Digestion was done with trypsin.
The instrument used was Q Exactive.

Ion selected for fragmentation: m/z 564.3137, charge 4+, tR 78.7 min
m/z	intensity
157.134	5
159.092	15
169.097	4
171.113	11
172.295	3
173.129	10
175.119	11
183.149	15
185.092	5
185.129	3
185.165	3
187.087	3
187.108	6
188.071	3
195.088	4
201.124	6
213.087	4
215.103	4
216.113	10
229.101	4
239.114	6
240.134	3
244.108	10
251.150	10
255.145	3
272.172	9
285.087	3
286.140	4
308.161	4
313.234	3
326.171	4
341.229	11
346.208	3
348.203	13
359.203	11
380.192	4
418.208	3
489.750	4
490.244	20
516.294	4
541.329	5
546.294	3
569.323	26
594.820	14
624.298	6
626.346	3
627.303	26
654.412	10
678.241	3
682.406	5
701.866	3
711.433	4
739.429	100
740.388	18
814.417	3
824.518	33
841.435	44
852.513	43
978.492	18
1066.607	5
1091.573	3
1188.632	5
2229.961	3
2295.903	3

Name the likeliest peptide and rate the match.
AIRPMLGIVDPLHTLHMSPR
Confidence in the match: 0.99
Could also be: none close

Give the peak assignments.
a2 (157.134), internal LG (171.113), y1 (175.119), internal SP (185.092), b2 (185.129), internal VD-CO (187.108), internal DP (213.087), internal VD (215.103), internal PM (229.101), internal HT (239.114), internal LH (251.150), y2-NH3 (255.145), y2 (272.172), a3 (313.234), internal DPL (326.171), b3 (341.229), internal PLH (348.203), y3 (359.203), y8²⁺ (489.750), y4 (490.244), a5 (541.329), y9²⁺ (546.294), b5 (569.323), y10²⁺ (594.820), y5 (627.303), a6 (654.412), b6 (682.406), y12²⁺ (701.866), a7 (711.433), b7 (739.429), y6 (740.388), a8 (824.518), y7 (841.435), b8 (852.513), y8 (978.492), b10 (1066.607), y9 (1091.573), y10 (1188.632)

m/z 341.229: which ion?
At m/z 341.229 the ion is b3, which denotes the first 3 residues (AIR), charge 1+.